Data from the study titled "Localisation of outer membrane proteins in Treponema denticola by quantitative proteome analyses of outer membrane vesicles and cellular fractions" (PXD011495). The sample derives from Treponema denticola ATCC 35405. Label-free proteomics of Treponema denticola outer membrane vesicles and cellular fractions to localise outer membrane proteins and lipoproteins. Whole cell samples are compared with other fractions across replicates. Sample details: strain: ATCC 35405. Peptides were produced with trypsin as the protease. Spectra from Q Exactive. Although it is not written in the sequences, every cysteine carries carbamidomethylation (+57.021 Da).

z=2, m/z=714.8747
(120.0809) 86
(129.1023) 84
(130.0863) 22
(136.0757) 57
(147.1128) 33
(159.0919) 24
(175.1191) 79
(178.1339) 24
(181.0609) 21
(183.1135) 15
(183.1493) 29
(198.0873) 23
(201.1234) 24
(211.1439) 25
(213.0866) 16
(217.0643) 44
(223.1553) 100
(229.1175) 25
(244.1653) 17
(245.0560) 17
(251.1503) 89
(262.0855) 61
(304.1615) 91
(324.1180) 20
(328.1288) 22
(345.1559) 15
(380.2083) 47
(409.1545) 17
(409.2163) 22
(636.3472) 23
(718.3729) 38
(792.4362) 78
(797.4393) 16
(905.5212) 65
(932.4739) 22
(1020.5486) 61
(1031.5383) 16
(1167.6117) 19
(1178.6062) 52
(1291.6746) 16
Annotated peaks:
ion	m/z
Imm-F	120.0809
y1	175.1191
int(LD-CO)	201.1234
a2	223.1553
int(LD)	229.1175
b2	251.1503
y2	304.1615
b3-H2O	380.2083
y6	718.3729
y8	932.4739
y9	1031.5383
y10	1178.6062
Ranking:
1) HLFVVDSVLDER: confident
Modified residues: none; Formula: C64H101N17O20; Calculated monoisotopic mass: 1427.7409 Da; Backbone bonds with an ion: 6 of 11; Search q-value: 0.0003; Protein: Lipoprotein, putative (TDE_0857, Q73PE2); Order not shown by the fragments: H1-L2, V5-D6, S7-D10